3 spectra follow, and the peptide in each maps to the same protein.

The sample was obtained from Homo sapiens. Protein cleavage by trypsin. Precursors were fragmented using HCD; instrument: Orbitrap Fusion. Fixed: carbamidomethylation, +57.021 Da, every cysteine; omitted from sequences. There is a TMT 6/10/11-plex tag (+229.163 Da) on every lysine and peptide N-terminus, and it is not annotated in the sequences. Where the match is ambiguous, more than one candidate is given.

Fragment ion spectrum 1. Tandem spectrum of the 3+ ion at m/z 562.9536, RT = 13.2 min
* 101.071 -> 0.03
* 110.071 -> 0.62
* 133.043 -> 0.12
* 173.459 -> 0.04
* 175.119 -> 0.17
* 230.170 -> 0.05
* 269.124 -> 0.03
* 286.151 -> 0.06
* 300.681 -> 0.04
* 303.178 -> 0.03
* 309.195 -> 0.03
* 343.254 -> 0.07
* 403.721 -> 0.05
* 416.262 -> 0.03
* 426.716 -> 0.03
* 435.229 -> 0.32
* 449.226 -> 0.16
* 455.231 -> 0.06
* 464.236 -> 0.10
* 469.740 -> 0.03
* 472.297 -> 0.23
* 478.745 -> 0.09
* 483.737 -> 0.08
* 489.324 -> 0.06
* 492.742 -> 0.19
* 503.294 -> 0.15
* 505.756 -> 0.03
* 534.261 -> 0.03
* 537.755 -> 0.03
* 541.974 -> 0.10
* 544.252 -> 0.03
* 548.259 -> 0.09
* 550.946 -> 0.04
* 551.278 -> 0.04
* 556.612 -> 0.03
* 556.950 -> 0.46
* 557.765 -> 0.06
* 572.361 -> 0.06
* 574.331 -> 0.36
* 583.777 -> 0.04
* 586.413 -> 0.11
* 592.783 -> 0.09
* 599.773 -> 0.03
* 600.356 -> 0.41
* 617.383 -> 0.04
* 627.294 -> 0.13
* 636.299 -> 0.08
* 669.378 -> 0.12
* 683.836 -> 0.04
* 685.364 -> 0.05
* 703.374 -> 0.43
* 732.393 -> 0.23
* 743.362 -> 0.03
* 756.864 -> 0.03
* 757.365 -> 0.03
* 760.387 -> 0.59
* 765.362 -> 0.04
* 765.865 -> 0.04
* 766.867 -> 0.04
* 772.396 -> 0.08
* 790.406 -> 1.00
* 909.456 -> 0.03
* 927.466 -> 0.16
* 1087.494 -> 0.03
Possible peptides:
#1 LEQCHSEASLQR [99%]
Annotation: y7 at 790.41, imm. H at 110.07, b4 at 760.39, precursor-H2O+++ at 556.95, y6 at 703.37, b3 at 600.36, y5 at 574.33, a4 at 732.39, b2 at 472.30, b6++ at 492.74, y1 at 175.12, b5++ at 449.23, y8 at 927.47, y4 at 503.29, b9-H2O++ at 627.29, imm. C(cam) at 133.04, y8++ at 464.24, b7-H2O++ at 548.26, b8++ at 592.78, b6-H2O++ at 483.74, b9++ at 636.30, y7-H2O at 772.40, b1 at 343.25, y8-H2O++ at 455.23, y2-NH3 at 286.15, a3 at 572.36, y6-H2O at 685.36, cleaved tag at 230.17, b10-H2O++ at 683.84, b8-H2O++ at 583.78, y3 at 416.26, y9 at 1087.49, imm. Q at 101.07, b11++ isotope at 757.37, y8-H2O at 909.46, y10-NH3++ at 599.77, y2 at 303.18, y9++ at 544.25, b4-NH3 at 743.36, b11++ at 756.86

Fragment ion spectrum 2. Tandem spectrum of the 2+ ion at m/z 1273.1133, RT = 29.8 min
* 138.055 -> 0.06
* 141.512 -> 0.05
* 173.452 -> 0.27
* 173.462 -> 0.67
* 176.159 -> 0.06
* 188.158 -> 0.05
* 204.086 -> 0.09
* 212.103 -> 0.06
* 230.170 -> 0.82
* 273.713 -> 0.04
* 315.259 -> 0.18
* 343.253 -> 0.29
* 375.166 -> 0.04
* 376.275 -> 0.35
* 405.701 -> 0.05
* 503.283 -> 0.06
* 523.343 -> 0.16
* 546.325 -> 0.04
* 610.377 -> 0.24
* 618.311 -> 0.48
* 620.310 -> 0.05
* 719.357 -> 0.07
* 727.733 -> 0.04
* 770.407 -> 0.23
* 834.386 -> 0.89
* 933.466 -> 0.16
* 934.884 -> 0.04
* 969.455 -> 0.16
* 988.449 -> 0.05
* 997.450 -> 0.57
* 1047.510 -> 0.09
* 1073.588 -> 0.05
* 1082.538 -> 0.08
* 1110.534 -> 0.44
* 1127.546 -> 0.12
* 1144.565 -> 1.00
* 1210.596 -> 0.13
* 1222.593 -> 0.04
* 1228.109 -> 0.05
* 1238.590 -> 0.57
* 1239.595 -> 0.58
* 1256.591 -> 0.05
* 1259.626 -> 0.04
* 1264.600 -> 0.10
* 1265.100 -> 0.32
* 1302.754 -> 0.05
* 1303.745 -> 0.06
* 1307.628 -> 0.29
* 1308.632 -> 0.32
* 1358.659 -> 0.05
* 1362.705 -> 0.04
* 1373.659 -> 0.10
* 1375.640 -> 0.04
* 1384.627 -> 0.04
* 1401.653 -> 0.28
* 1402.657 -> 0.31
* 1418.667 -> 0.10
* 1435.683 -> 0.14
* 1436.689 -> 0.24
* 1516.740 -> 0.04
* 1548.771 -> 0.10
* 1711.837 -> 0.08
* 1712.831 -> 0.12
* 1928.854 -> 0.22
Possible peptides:
#1 ICDTDYIQYPNYCSFK [99%]
Annotation: y7 at 1144.57, b5 at 834.39, cleaved tag at 230.17, b8 isotope at 1239.60, b6 at 997.45, b8 at 1238.59, b3 at 618.31, b7 at 1110.53, y1 at 376.28, y8 isotope at 1308.63, b9 isotope at 1402.66, y8 at 1307.63, b1 at 343.25, b9 at 1401.65, y3 at 610.38, y9 isotope at 1436.69, y4 at 770.41, a1 at 315.26, a6 at 969.46, y5 at 933.47, y2 at 523.34, y9 at 1435.68, a8 at 1210.60, y7-NH3 at 1127.55, y11 isotope at 1712.83, y9-NH3 at 1418.67, y10 at 1548.77, precursor-NH3++ at 1264.60, a9 at 1373.66, y6 at 1047.51, a7 at 1082.54, y11 at 1711.84, b4 at 719.36, internal PN at 212.10, b2 at 503.28, internal YPN at 375.17, b9-NH3 at 1384.63

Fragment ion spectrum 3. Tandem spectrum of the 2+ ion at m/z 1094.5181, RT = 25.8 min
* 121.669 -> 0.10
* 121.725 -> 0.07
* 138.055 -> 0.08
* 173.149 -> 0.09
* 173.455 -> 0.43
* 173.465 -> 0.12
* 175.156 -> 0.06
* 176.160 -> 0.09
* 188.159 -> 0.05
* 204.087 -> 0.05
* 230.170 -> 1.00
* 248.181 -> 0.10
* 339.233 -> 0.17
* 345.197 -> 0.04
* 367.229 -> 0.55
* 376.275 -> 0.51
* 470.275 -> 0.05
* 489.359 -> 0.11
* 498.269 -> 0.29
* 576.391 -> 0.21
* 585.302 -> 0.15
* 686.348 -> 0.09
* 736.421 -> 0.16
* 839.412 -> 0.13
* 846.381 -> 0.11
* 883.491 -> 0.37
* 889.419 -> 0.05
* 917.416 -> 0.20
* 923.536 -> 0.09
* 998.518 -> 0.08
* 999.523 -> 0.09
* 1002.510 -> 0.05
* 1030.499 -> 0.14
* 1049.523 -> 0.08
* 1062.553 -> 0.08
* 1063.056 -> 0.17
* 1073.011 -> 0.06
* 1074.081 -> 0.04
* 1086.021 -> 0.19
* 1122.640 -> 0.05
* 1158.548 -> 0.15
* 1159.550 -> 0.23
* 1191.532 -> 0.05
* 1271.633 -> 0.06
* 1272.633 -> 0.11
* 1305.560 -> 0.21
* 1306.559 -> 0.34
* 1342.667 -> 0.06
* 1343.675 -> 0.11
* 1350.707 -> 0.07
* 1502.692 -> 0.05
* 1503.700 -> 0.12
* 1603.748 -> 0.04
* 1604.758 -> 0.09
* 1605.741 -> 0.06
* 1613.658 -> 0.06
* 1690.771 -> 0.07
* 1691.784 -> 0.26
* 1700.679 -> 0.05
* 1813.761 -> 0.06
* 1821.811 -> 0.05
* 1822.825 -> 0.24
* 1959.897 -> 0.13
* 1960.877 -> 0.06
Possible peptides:
#1 HMSTCALCDFCSLK [90%]
Annotation: cleaved tag at 230.17, b1 at 367.23, y1 at 376.28, y5 at 883.49, b2 at 498.27, y3 at 576.39, b9 at 1305.56, b6 at 917.42, a1 at 339.23, y4 at 736.42, y7 at 1158.55, b3 at 585.30, b7 at 1030.50, b5 at 846.38, y2 at 489.36, b4 at 686.35, y6 isotope at 999.52, y6 at 998.52, y12 at 1690.77, y8 at 1271.63, y9 at 1342.67, a6 at 889.42, a2 at 470.28, a7 at 1002.51, y10 at 1502.69, y13 at 1821.81, y11 at 1603.75

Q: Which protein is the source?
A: Acrosin-binding protein (ACRBP, Q8NEB7).

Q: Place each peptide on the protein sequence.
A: HMSTCALCDFCSLK (368-381), LEQCHSEASLQR (382-393), ICDTDYIQYPNYCSFK (476-491).

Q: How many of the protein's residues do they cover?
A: Coverage = 42/543 residues = 8%.